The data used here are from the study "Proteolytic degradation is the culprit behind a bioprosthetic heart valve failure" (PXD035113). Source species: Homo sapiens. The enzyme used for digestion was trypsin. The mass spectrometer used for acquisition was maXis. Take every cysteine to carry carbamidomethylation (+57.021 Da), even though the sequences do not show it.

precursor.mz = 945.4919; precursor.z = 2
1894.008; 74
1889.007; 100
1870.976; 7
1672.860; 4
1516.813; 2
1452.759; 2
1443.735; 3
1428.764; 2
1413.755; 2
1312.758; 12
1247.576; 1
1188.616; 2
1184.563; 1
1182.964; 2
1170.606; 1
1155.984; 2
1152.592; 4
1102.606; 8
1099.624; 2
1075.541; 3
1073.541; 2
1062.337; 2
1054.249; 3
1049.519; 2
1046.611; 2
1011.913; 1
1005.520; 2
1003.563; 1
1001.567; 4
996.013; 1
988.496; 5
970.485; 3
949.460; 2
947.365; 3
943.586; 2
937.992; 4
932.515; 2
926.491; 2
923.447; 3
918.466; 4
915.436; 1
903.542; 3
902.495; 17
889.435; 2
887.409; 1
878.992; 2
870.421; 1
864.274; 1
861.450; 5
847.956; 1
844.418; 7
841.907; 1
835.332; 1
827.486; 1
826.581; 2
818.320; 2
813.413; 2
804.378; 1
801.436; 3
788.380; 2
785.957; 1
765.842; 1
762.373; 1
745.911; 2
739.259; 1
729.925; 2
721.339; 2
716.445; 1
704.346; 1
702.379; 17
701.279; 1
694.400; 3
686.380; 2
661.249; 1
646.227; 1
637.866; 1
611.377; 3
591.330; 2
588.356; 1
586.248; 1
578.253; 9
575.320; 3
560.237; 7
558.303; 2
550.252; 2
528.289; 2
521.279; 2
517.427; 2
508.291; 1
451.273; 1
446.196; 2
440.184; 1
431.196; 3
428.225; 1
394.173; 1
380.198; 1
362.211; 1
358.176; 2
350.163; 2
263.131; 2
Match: LFDSDPITVTVP(+15.99)VEVSR (35%); else something unlisted (65%)
Observed mass: 1888.969 Da
Fragment annotation: b3-H2O 358.176 | a5 550.252 | b5-H2O 560.237 | b5 578.253 | internal PITVTV 611.377 | y6 702.379 | b7 788.380 | y7 801.436 | b8 889.435 | y8 902.495 | b9-H2O 970.485 | b9 988.496 | y9 1001.567 | y10 1102.606 | b11-H2O 1170.606 | b11 1188.616 | y12 1312.758